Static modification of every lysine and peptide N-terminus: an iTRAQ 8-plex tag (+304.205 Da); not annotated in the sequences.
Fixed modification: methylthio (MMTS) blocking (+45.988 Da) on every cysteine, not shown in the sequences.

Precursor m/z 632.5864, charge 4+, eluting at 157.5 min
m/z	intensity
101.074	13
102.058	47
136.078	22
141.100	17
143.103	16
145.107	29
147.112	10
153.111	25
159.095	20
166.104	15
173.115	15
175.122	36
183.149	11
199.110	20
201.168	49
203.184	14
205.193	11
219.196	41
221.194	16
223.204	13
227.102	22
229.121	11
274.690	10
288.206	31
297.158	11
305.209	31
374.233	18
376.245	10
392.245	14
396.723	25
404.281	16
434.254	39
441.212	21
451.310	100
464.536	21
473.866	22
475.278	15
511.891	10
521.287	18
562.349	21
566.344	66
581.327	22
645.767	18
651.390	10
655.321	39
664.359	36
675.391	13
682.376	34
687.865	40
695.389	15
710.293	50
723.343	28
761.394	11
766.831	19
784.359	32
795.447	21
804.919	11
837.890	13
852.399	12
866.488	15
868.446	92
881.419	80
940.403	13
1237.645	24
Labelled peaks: 451.310 = y1 +K, 566.344 = y2 +D, 695.389 = y3 +E, 396.723 = y4(2+) +P, 434.254 = b1 +E, 581.327 = b2 +F, 682.376 = b3 +T, 795.447 = b4 +L, 866.488 = b5 +A, 1237.645 = b8 +EIE, 687.865 = b9(2+) +H, 761.394 = b10(2+) +F, 868.446 = b12(2+) +VD, 664.359 = b3-18, 305.209 = tag ion
Possible peptides:
1) EFTLAEIEHFVDPEDK, probability 0.99
PTMs: only the fixed ones | Monoisotopic mass: 2526.3103 Da | Error: +2.4 ppm | Explained intensity: 35% | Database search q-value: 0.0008 | Measured neutral mass: 2526.316 Da

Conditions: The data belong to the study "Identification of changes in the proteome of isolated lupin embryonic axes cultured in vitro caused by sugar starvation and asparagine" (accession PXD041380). Species in the dataset: Lupinus albus and Lupinus mutabilis. Cleaved with trypsin. Spectrometer: Q Exactive.